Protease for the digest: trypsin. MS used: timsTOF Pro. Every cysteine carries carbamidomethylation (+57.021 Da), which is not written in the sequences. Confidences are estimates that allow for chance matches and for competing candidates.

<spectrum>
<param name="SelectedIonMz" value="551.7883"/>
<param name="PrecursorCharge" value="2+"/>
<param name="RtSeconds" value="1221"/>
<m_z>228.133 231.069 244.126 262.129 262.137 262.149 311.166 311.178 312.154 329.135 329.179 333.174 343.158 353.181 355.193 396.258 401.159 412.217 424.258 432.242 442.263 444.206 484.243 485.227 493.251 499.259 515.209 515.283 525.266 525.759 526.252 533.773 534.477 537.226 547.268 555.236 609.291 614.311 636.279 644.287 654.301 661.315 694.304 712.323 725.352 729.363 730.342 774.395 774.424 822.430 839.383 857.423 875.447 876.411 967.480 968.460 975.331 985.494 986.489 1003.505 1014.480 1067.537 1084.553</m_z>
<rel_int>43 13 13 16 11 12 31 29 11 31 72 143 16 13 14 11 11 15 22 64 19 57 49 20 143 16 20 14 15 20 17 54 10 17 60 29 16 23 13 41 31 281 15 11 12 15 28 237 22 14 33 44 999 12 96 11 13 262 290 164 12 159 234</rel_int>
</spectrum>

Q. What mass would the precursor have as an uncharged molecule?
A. That works out to 1101.562 Da: (m/z − 1.00728) × 2.

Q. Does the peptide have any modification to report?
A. No, none.

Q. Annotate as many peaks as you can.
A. b2 228.133, y2-H2O 244.126, y2 262.137, b3-H2O 311.166, b3-NH3 312.154, b3 329.179, y3 333.174, internal-LND 343.158, b4-H2O 424.258, y4 432.242, b4 442.263, internal-TLND 444.206, y9-H2O(2+) 493.251, y5 547.268, y6-NH3 644.287, b6-NH3 654.301, y6 661.315, y7 774.395, y8-H2O 857.423, y8 875.447, y9-H2O 985.494, y9-H2O 13C 986.489, y9 1003.505

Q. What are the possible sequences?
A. VQTLNDVADK (0.99)

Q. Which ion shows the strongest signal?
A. The identity of the m/z 875.447 peak is y8: the last 8 residues (TLNDVADK), charge 1+.

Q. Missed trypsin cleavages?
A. No missed cleavages.

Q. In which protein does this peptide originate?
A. Adenosylhomocysteinase (ahcY, Q9ABH0), residues 292 to 301.

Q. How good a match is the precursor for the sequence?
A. Computed m/z 551.7906, giving -4.1 ppm error.